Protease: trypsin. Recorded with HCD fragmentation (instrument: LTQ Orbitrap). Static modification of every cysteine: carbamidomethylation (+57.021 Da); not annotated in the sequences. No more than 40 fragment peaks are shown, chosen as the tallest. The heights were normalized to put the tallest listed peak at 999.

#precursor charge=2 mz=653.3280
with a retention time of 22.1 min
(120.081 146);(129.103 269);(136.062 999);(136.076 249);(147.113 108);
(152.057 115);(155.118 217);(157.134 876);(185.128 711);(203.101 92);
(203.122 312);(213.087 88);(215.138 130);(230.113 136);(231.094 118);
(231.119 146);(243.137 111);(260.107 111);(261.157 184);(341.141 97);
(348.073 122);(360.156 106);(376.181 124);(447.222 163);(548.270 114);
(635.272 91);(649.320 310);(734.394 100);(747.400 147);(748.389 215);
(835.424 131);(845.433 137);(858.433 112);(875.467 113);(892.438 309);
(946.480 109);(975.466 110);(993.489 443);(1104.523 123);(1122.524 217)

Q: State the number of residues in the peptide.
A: 12 residues in total.

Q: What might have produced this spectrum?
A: {"VMEAQGSQLTNK": 0.99}

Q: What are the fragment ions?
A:
m/z 203.12: a_2
m/z 129.10: y_1-H2O
m/z 261.16: y_2
m/z 747.40: y_7
m/z 231.12: b_2
m/z 875.47: y_8
m/z 858.43: y_8-NH3
m/z 946.48: y_9
m/z 147.11: y_1
m/z 360.16: b_3

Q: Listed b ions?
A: b2 and b3.

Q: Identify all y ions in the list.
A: y1, y2, y7, y8 and y9.